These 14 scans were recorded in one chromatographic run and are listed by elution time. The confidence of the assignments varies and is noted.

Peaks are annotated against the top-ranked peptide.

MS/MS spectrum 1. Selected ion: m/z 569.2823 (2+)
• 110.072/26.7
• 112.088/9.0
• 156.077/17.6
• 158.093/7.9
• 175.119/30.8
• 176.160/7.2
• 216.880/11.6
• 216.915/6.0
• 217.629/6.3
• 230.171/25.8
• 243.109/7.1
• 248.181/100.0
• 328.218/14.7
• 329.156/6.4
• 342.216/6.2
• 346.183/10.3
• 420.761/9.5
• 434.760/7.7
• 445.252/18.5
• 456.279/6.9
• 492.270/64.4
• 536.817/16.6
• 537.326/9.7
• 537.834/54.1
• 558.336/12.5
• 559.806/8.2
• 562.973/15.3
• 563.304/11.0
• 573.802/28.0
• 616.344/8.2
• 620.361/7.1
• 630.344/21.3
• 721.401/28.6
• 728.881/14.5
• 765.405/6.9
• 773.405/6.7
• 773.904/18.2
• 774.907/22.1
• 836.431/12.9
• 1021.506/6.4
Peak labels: 156.077 -> y1, 243.109 -> y2, 620.361 -> b3, 110.072 -> imm. H, 230.171 -> intact tag
Best match: (+229.16)-NYIM(+15.99)QSH
Confidence: tentative, 40%

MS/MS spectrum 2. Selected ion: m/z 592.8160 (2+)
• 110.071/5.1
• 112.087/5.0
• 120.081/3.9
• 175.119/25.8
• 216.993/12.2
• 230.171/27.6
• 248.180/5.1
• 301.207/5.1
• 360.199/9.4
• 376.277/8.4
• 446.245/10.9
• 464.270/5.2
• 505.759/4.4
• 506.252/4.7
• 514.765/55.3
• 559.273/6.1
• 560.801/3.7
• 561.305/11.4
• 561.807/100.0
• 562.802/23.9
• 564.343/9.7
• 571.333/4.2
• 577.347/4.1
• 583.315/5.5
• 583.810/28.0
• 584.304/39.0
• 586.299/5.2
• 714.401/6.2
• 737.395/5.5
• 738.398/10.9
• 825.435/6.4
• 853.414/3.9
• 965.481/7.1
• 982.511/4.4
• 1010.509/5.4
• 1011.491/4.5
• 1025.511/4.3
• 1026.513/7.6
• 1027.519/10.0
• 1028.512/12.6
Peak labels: 175.119 -> y1, 360.199 -> y3, 301.207 -> b1, 464.270 -> b2, 577.347 -> b3, 825.435 -> b5, 1010.509 -> b7, 982.511 -> a7, 583.810 -> precursor-H2O++, 584.304 -> precursor-NH3++, 112.087 -> imm. R-NH3, 230.171 -> intact tag
Best match: (+229.16)-AYIPEGQR with a sodium ion in place of a proton (+21.982 Da) (unlocalised)
Confidence: tentative, 55%

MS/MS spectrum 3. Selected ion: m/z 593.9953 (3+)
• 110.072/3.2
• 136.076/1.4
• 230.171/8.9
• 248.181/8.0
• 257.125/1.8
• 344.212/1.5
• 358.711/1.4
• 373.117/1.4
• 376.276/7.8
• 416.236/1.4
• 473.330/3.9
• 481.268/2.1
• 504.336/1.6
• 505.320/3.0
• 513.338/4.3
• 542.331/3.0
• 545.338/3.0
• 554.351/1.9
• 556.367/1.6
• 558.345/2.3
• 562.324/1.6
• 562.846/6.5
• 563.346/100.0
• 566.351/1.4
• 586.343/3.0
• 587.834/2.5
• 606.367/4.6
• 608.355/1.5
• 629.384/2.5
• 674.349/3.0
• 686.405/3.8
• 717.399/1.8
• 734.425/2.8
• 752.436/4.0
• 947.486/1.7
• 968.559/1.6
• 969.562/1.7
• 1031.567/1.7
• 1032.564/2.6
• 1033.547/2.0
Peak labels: 376.276 -> y1, 505.320 -> y2, 606.367 -> y3, 734.425 -> y4, 558.345 -> b4, 629.384 -> b5, 686.405 -> b6, 947.486 -> b9, 717.399 -> y4-NH3, 358.711 -> y4-H2O++, 230.171 -> intact tag
Best match: (+229.16)-SAGLAGM(+15.99)GGVQTEK(+229.16)
Confidence: good, 90%
Monoisotopic mass: 1778.9602 Da | Matched intensity: 19% | Residues the ladder does not order: S1-L4, M7-G9

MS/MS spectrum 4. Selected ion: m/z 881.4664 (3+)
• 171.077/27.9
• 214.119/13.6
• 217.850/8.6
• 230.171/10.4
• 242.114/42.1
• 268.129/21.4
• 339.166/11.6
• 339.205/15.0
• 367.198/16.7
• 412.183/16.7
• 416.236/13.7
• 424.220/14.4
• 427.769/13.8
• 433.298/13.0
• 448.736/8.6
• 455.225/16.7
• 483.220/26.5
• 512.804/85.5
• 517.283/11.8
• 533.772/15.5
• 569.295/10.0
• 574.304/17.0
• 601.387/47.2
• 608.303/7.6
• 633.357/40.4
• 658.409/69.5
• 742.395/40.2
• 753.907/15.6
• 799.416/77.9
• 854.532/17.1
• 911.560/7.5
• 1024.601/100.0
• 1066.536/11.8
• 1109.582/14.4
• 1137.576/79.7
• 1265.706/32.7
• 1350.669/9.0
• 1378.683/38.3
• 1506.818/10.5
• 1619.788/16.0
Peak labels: none made
Best match: no confident match

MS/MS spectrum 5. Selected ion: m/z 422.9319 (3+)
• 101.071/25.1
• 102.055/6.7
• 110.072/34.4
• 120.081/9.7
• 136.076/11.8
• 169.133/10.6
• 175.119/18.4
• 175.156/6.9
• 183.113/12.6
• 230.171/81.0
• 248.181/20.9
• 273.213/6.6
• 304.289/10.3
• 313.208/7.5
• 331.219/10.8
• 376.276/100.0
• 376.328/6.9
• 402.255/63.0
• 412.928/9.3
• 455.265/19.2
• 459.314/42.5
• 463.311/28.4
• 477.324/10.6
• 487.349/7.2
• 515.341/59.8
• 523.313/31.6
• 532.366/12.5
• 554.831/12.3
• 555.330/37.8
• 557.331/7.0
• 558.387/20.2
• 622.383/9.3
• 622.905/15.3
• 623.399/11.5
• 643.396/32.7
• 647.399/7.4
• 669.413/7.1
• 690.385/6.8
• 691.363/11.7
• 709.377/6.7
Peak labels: 376.276 -> y1, 523.313 -> y2, 622.383 -> y3, 331.219 -> b1, 402.255 -> b2, 515.341 -> b3, 643.396 -> b4, 459.314 -> y2-CH4SO, 487.349 -> a3, 101.071 -> imm. Q, 230.171 -> intact tag
Best match: (+229.16)-TALQVM(+15.99)K(+229.16) with an M+2 precursor
Confidence: firm, 99%
Monoisotopic mass: 1263.7626 Da | Matched intensity: 54% | Residues the ladder does not order: none

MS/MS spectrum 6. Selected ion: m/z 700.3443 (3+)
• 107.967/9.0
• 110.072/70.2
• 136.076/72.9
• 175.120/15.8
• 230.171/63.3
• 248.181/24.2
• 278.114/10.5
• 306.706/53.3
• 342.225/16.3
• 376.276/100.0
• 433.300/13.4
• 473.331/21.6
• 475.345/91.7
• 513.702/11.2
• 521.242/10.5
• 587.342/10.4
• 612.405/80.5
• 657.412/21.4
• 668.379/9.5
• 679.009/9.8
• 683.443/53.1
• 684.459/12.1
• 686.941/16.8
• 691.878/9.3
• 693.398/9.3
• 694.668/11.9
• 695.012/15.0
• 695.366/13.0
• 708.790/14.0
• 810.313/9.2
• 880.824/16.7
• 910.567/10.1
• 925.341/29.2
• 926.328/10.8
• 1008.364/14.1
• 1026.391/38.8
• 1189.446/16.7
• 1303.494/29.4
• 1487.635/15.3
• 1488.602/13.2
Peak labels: 376.276 -> y1, 475.345 -> y2, 612.405 -> y3, 306.706 -> y3++, 683.443 -> y4, 342.225 -> y4++, 910.567 -> y6, 521.242 -> b2, 810.313 -> b4, 925.341 -> b5, 1026.391 -> b6, 1189.446 -> b7, 1303.494 -> b8, 694.668 -> precursor-NH3+++, 278.114 -> int(YN), 110.072 -> imm. H, 136.076 -> imm. Y, 230.171 -> intact tag
Best match: (+229.16)-MC(+57.02)C(+57.02)EDTYNLAHVK(+229.16)
Confidence: firm, 99%
Monoisotopic mass: 2098.0051 Da | Matched intensity: 72% | Residues the ladder does not order: M1-C2, C3-E4

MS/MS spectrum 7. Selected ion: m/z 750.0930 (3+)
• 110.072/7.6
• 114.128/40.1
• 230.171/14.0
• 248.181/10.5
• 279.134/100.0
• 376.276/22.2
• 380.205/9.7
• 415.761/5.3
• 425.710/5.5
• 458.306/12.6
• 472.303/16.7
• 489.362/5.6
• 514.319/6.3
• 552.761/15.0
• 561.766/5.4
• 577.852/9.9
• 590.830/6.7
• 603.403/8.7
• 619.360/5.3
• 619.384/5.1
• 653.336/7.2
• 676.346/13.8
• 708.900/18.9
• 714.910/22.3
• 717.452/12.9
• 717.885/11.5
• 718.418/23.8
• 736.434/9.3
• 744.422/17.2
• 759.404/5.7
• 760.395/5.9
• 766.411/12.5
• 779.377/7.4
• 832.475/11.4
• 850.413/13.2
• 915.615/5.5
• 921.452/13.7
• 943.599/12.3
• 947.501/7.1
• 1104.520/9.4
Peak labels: 376.276 -> y1, 489.362 -> y2, 603.403 -> y3, 717.452 -> y4, 832.475 -> y5, 947.501 -> y6, 653.336 -> y9++, 415.761 -> b4++, 943.599 -> b5, 472.303 -> b5++, 577.852 -> b7++, 708.900 -> b9++, 766.411 -> b10++, 744.422 -> precursor-NH3+++, 230.171 -> intact tag
Best match: (+229.16)-K(+229.16)GEGLPNFDN(+0.98)NNIK(+229.16)
Confidence: firm, 98%
Monoisotopic mass: 2247.2468 Da | Matched intensity: 33% | Residues the ladder does not order: K1-G4, P6-N7

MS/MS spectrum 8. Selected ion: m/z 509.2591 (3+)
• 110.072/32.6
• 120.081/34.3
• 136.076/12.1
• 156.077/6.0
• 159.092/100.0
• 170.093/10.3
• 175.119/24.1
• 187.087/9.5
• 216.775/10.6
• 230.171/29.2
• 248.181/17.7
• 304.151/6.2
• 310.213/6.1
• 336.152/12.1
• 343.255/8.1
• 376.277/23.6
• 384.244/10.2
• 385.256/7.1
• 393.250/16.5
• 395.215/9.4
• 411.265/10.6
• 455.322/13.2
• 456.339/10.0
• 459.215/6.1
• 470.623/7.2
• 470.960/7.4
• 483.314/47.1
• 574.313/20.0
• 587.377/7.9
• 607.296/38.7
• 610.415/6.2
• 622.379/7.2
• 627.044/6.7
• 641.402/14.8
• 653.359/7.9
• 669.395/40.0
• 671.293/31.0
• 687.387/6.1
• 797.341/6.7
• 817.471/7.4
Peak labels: 175.119 -> y1, 459.215 -> y3, 671.293 -> y5, 336.152 -> y5++, 384.244 -> b2, 483.314 -> b3, 669.395 -> b4, 395.215 -> y3-CH4SO, 607.296 -> y5-CH4SO, 304.151 -> y5-CH4SO++, 455.322 -> a3, 641.402 -> a4, 110.072 -> imm. H, 159.092 -> imm. W, 230.171 -> intact tag
Best match: (+229.16)-PGVWWPDM(+15.99)HR
Confidence: firm, 98%
Monoisotopic mass: 1524.7499 Da | Matched intensity: 60% | Residues the ladder does not order: P1-G2, P6-D7, M8-H9

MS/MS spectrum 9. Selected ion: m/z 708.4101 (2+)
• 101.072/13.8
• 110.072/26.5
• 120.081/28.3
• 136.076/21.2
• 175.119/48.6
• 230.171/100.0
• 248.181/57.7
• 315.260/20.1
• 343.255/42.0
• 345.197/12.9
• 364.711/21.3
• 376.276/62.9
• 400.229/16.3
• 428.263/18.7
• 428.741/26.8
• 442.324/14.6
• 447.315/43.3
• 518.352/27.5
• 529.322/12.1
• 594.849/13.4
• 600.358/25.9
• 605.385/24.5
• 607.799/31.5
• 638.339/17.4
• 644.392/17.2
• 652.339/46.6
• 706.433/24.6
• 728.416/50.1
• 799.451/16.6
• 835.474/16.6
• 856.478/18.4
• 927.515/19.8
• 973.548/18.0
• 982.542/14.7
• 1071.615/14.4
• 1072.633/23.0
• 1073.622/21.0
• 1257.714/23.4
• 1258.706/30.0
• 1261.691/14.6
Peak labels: none made
Best match: no peptide assigned

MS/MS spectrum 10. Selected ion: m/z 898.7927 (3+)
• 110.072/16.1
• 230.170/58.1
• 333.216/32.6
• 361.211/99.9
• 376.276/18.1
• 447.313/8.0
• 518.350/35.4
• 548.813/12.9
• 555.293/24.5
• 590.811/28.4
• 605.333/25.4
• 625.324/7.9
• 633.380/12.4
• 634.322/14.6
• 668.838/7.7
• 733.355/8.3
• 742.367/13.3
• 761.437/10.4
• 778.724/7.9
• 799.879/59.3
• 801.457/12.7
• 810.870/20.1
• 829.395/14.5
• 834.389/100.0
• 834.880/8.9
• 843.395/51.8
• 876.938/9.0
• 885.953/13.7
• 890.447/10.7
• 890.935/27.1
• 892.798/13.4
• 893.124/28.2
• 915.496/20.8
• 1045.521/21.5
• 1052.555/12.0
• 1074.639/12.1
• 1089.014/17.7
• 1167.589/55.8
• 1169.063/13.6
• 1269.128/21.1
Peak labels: 376.276 -> y1, 447.313 -> y2, 518.350 -> y3, 633.380 -> y4, 761.437 -> y5, 1074.639 -> y8, 890.447 -> y15++, 1045.521 -> y18++, 1167.589 -> y20++, 778.724 -> y20+++, 361.211 -> b1, 605.333 -> b3, 801.457 -> b5, 915.496 -> b6, 1052.555 -> b7, 555.293 -> b8++, 590.811 -> b9++, 634.322 -> b10++, 742.367 -> b12++, 810.870 -> b13++, 1089.014 -> b18++, 625.324 -> b10-H2O++, 668.838 -> b11-H2O++, 733.355 -> b12-H2O++, 333.216 -> a1, 893.124 -> precursor-NH3+++, 110.072 -> imm. H, 230.170 -> intact tag
Best match: (+229.16)-MPFPVNHGASSEDSLLQDAAK(+229.16) plus a sodium ion in place of a proton (+21.982 Da), site not determined
Confidence: good, 90%

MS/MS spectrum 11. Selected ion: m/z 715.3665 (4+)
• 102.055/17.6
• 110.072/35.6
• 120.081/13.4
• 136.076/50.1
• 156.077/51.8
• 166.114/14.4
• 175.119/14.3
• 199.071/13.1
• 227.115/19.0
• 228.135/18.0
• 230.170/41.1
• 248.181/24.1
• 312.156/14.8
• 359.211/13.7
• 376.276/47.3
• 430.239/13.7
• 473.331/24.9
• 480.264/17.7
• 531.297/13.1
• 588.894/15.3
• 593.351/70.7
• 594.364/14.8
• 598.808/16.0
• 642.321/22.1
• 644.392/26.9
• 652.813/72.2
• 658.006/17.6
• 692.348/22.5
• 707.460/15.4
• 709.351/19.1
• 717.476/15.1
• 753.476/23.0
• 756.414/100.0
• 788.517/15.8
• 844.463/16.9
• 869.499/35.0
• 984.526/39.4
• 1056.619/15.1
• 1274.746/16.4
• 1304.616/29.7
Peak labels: 156.077 -> y1, 227.115 -> y2, 692.348 -> y6, 1304.616 -> y11, 652.813 -> y11++, 709.351 -> y12++, 480.264 -> b2, 593.351 -> b3, 756.414 -> b4, 869.499 -> b5, 984.526 -> b6, 228.135 -> int(VQ), 102.055 -> imm. E, 110.072 -> imm. H, 136.076 -> imm. Y, 230.170 -> intact tag
Best match: (+229.16)-SYIYLDTEAGVLPC(+57.02)NQIHTVQAH
Confidence: good, 90%
Monoisotopic mass: 2857.4272 Da | Matched intensity: 59% | Residues the ladder does not order: S1-Y2, T7-V11, P13-I17, H18-Q21

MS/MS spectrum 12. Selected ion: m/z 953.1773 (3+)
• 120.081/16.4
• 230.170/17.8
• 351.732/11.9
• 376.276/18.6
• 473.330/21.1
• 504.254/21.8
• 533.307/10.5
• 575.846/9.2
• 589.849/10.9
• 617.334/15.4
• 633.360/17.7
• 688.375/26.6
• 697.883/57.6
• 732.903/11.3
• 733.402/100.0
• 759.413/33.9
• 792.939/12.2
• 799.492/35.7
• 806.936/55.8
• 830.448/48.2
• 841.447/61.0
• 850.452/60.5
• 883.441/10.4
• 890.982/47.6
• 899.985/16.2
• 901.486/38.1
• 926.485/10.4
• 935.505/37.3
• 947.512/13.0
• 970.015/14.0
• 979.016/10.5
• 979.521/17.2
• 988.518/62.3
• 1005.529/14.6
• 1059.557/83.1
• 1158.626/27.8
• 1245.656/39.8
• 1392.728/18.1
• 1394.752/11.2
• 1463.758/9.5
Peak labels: 504.254 -> y4, 617.334 -> y5, 688.375 -> y6, 759.413 -> y7, 830.448 -> y8, 901.486 -> y9, 988.518 -> y10, 1059.557 -> y11, 1158.626 -> y12, 1245.656 -> y13, 1392.728 -> y14, 1463.758 -> y15, 351.732 -> b2++, 533.307 -> b5++, 589.849 -> b6++, 633.360 -> b7++, 1394.752 -> b8, 697.883 -> b8++, 733.402 -> b9++, 806.936 -> b10++, 850.452 -> b11++, 899.985 -> b12++, 935.505 -> b13++, 979.016 -> b14++, 841.447 -> b11-H2O++, 890.982 -> b12-H2O++, 970.015 -> b14-H2O++, 1005.529 -> b15-H2O++, 120.081 -> imm. F, 230.170 -> intact tag, 979.521 -> b14++ isotope
Best match: (+229.16)-K(+229.16)N(+0.98)FESLSEAFSVASAAAALSQNR
Confidence: firm, 98%
Monoisotopic mass: 2856.5023 Da | Matched intensity: 88% | Residues the ladder does not order: K1-N2, F3-S5, S20-R23

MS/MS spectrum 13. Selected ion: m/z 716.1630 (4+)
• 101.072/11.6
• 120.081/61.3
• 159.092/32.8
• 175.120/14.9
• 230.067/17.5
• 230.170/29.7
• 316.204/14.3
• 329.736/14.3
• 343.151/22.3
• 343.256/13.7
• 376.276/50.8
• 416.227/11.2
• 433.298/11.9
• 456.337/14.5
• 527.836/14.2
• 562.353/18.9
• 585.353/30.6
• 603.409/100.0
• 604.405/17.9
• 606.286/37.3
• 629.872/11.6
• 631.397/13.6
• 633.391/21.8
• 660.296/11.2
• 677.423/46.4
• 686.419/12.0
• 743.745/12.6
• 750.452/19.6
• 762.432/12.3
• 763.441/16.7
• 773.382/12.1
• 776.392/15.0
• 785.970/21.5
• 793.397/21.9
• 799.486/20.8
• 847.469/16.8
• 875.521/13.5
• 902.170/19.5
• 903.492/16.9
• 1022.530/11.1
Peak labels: 376.276 -> y1, 562.353 -> y2, 633.391 -> y3, 762.432 -> y4, 875.521 -> y5, 329.736 -> b2++, 527.836 -> b6++, 101.072 -> imm. Q, 159.092 -> imm. W, 230.170 -> intact tag
Best match: (+229.16)-AK(+229.16)PALDDLGQGLMPVLEAWK(+229.16), carrying a sodium ion in place of a proton (+21.982 Da) at an undetermined site
Confidence: tentative, 40%

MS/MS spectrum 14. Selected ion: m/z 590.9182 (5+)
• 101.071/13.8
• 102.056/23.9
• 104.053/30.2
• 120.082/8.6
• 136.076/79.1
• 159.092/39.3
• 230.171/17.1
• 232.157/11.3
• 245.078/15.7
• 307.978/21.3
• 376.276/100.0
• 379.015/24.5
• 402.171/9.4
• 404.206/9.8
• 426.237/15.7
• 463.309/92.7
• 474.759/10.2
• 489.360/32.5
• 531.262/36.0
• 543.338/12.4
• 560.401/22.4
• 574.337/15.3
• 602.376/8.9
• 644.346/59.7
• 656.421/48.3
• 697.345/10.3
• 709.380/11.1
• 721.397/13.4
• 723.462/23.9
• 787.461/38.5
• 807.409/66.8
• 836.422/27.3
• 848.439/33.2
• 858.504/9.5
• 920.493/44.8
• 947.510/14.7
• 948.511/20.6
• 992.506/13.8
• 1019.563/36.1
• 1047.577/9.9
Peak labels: 376.276 -> y1, 463.309 -> y2, 232.157 -> y2++, 721.397 -> y4, 836.422 -> y5, 992.506 -> y7, 531.262 -> b3, 644.346 -> b4, 807.409 -> b5, 920.493 -> b6, 1019.563 -> b7, 574.337 -> y3-H2O, 245.078 -> int(N(+0.98)E), 426.237 -> int(SQLP), 101.071 -> imm. Q, 102.056 -> imm. E, 136.076 -> imm. Y, 159.092 -> imm. W, 230.171 -> intact tag
Best match: (+229.16)-GN(+0.98)EIYLVWSQLPSLQGVDEESK(+229.16)
Confidence: good, 95%
Monoisotopic mass: 2949.5377 Da | Matched intensity: 64% | Residues the ladder does not order: G1-E3, W8-Q15, G16-V17

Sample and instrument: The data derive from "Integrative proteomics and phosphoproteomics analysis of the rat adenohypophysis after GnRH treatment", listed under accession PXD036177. The sample was prepared from Rattus norvegicus. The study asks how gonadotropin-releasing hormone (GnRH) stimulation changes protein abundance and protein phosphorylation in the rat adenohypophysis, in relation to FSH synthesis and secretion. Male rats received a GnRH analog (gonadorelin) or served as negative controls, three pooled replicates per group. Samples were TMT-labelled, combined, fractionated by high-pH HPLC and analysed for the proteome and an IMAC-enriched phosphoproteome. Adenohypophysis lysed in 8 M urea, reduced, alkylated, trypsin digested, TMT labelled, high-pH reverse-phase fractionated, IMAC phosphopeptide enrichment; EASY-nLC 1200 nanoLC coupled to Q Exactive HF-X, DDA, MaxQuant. Recorded for this sample: material: adenohypophysis; multiplexed conditions: negative control and GnRH (gonadorelin) treated. Digestion: trypsin. The method of fragmentation was HCD.